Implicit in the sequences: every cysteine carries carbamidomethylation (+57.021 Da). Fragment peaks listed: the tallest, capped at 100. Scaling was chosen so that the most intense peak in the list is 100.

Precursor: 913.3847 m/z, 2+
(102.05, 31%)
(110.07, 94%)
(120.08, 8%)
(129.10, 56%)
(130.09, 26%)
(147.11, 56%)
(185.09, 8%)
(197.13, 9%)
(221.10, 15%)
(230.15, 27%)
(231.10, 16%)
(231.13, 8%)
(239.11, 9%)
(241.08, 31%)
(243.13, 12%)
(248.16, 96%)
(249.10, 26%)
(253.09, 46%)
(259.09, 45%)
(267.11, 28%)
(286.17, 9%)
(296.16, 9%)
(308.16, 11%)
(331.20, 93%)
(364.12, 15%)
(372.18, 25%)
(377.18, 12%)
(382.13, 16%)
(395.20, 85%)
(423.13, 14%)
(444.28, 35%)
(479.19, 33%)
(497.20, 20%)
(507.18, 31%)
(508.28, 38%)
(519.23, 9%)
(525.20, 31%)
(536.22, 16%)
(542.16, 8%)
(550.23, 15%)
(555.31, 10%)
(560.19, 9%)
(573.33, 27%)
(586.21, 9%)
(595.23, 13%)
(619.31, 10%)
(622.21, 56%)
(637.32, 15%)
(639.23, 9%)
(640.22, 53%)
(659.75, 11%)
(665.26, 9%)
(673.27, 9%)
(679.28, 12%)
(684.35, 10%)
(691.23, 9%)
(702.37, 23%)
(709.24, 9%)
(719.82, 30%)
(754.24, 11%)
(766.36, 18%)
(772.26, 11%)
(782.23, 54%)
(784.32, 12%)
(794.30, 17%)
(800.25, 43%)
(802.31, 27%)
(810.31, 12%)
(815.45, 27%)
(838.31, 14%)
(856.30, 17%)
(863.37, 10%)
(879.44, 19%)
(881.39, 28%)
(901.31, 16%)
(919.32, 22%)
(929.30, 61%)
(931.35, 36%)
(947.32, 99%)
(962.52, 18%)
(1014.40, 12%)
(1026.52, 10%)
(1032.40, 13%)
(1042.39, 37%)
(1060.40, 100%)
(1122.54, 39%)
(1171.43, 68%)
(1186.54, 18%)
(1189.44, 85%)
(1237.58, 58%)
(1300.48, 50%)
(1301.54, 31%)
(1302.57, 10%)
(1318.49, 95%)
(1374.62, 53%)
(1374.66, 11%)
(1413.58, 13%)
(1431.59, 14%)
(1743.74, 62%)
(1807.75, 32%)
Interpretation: EEEHDCFLEEIM(+15.99)TK (0.99)
Mods: oxidation on M12
Molecular formula: C76H116N18O30S2
Monoisotopic mass: 1824.7546 Da
Measured neutral mass: 1824.755 Da
Order taken from the database: none
Peaks accounted for: a1+ 102.05, immonium H 110.07, immonium F 120.08, y1-H2O+ 129.10, y1-NH3+ 130.09, y1+ 147.11, y2-H2O+ 230.15, a2+ 231.10, y2-NH3+ 231.13, internal EH-CO 239.11, b2-H2O+ 241.08, internal LE 243.13, y2+ 248.16, internal EH-H2O 249.10, internal HD 253.09, b2+ 259.09, internal EH 267.11, y3-CH4SO+ 331.20, internal EHD-H2O 364.12, internal LEE 372.18, y3-H2O+ 377.18, internal EHD 382.13, y3+ 395.20, internal DCF 423.13, y4-CH4SO+ 444.28, a4+ 497.20, b4-H2O+ 507.18, y4+ 508.28, b4+ 525.20, internal DCFL 536.22, internal EHDC 542.16, internal CFLE 550.23, internal HDCF 560.19, y5-CH4SO+ 573.33, b9-H2O++ 586.21, b9++ 595.23, y5-H2O+ 619.31, b5-H2O+ 622.21, y5+ 637.32, b5+ 640.22, b10++ 659.75, y6-CH4SO+ 702.37, y11++ 719.82, y6+ 766.36, a6+ 772.26, b6-H2O+ 782.23, b6+ 800.25, y7-CH4SO+ 815.45, y7+ 879.44, prec-CH4SO++ 881.39, a7+ 919.32, b7-H2O+ 929.30, b7+ 947.32, y8-CH4SO+ 962.52, y8+ 1026.52, b8-H2O+ 1042.39, b8+ 1060.40, y9-CH4SO+ 1122.54, b9-H2O+ 1171.43, y9+ 1186.54, b9+ 1189.44, y10-CH4SO+ 1237.58, b10-H2O+ 1300.48, b10+ 1318.49, y11-CH4SO+ 1374.62

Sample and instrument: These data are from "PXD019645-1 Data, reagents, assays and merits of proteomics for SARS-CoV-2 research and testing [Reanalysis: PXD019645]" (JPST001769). The proteins had been digested by trypsin. The instrument was Orbitrap Fusion Lumos.